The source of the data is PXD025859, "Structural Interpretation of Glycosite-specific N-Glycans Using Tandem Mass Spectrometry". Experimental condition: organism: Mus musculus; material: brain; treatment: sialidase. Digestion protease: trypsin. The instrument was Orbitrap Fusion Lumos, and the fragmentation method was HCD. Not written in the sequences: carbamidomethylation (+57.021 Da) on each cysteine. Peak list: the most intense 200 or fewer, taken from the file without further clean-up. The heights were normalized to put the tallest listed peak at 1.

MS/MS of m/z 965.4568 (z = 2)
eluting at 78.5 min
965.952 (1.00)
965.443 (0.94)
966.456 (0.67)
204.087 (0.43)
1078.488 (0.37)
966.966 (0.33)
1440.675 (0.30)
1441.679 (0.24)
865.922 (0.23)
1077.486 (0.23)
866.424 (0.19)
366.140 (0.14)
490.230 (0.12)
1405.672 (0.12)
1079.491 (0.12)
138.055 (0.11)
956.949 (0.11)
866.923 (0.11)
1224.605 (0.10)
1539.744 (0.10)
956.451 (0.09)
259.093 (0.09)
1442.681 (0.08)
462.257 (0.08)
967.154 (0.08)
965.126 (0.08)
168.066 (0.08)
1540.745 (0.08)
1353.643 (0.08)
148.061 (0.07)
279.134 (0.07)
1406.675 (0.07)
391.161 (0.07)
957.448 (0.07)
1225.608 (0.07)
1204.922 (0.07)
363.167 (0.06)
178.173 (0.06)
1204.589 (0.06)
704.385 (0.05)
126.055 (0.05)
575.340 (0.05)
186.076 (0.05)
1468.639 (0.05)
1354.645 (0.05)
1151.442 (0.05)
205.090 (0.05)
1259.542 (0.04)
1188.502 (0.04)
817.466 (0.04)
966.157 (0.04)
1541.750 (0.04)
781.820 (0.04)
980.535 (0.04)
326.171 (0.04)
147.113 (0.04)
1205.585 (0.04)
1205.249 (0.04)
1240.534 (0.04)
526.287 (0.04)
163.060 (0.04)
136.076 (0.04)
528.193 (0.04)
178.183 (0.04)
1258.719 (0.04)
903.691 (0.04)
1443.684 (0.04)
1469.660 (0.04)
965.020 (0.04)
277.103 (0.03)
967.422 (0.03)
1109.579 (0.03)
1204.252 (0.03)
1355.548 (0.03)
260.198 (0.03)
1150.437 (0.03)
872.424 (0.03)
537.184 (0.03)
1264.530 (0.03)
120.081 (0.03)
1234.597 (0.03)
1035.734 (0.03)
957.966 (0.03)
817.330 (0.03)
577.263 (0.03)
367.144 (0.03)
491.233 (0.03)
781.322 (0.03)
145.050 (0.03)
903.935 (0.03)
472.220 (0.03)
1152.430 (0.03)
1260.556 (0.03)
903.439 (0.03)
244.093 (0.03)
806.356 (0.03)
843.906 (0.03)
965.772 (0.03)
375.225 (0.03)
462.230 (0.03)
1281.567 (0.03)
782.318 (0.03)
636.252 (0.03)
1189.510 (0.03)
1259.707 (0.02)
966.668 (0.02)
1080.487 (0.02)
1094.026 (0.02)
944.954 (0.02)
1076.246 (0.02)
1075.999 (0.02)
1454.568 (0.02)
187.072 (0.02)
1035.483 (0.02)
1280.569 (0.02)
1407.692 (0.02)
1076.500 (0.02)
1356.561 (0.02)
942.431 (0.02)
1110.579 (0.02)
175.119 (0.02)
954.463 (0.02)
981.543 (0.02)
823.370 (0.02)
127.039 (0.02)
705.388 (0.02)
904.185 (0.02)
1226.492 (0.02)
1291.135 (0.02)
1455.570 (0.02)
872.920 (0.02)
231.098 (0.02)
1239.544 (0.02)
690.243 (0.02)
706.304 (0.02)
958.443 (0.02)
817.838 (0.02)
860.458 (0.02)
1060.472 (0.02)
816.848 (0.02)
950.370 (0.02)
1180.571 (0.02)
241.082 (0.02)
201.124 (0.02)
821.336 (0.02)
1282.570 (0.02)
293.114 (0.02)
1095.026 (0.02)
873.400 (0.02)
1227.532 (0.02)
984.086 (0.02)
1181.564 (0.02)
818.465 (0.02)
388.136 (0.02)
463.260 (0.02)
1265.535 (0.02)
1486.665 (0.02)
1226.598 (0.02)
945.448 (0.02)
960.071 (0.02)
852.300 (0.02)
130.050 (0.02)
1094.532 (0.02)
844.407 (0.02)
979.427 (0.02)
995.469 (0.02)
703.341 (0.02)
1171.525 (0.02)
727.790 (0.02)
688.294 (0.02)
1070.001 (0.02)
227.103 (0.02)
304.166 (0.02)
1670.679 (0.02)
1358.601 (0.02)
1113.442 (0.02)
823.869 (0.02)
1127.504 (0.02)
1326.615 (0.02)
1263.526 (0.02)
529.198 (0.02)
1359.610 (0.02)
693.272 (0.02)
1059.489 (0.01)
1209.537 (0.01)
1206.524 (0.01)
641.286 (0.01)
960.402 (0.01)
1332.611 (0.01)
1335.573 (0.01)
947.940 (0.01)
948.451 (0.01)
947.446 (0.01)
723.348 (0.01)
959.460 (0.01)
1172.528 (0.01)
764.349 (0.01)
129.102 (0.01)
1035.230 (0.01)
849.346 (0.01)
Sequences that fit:
1) GQ(deam)GFVSEDEYLEISDIK, probability 0.98
Elemental formula: C85H128N18O33; Monoisotopic mass: 1928.8891 Da; Precursor mass error: +5.1 ppm; Intensity explained: 24%; Backbone bonds with an ion: 15 of 16; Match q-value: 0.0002
Fragment matches: 120.081 is Imm-F, 129.102 is y(1)-H2O, 136.076 is Imm-Y, 147.113 is y(1), 187.072 is b(2), 244.093 is b(3), 260.198 is y(2), 304.166 is int GFV, 363.167 is a(4), 375.225 is y(3), 391.161 is b(4), 462.257 is y(4), 463.260 is y(4) M+1, 472.220 is b(5)-H2O, 490.230 is b(5), 491.233 is b(5) M+1, 537.184 is int EDEY, 575.340 is y(5), 577.263 is b(6), 688.294 is b(7)-H2O, 704.385 is y(6), 705.388 is y(6) M+1, 706.304 is b(7), 817.466 is y(7), 818.465 is y(7) M+1, 821.336 is b(8), 843.906 is y(14)++, 844.407 is y(14)++ M+1, 872.424 is y(15)++, 872.920 is y(15)++ M+1, 950.370 is b(9), 956.451 is parent-H2O++, 956.949 is parent-H2O++ M+1, 957.448 is parent-H2O++ M+2, 980.535 is y(8), 981.543 is y(8) M+1, 1109.579 is y(9), 1110.579 is y(9) M+1, 1113.442 is b(10), 1224.605 is y(10), 1225.608 is y(10) M+1, 1353.643 is y(11), 1354.645 is y(11) M+1, 1440.675 is y(12), 1441.679 is y(12) M+1, 1442.681 is y(12) M+2, 1443.684 is y(12) M+3, 1468.639 is b(13), 1539.744 is y(13), 1540.745 is y(13) M+1, 1541.750 is y(13) M+2